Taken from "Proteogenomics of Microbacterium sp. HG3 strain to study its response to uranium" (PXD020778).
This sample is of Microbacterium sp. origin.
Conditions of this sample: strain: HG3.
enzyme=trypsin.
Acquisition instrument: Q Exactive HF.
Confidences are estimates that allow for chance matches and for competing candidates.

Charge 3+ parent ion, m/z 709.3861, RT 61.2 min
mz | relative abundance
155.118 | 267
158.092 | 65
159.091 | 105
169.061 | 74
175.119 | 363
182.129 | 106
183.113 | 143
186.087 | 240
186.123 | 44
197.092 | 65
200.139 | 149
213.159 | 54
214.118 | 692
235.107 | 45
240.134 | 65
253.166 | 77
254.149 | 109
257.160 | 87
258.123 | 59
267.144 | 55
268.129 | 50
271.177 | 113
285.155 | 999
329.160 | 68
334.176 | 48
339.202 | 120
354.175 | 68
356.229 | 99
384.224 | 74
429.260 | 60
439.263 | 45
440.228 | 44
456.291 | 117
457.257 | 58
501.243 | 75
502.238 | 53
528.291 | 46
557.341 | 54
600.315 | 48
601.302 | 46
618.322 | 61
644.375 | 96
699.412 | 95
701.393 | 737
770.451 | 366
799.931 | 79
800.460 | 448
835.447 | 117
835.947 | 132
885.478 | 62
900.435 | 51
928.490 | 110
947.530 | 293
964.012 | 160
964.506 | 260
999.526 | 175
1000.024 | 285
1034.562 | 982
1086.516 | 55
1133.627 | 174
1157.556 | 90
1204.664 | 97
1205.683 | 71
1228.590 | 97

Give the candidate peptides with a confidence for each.
- KAAWASLIERDDAPNTIVR (confidence 99%)

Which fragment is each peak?
158.092 = y1-NH3, 159.091 = imm. W, 175.119 = y1, 182.129 = b2-H2O, 183.113 = b2-NH3, 200.139 = b2, 253.166 = b3-H2O, 254.149 = b3-NH3, 257.160 = y2-NH3, 271.177 = b3, 329.160 = internal AAW, 429.260 = a4, 440.228 = b4-NH3, 457.257 = b4, 528.291 = b5, 699.412 = y6, 770.451 = y7, 799.931 = y14 2+, 835.447 = y15 2+, 835.947 = y15 2+ iso1, 885.478 = y8, 928.490 = y16 2+, 964.012 = y17 2+, 964.506 = y17 2+ iso1, 999.526 = y18 2+, 1000.024 = y18 2+ iso1

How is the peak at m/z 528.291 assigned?
Ion b5 is the peak at m/z 528.291: the first 5 residues (KAAWA), charge 1+.

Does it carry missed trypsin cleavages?
2: after K1 and R10.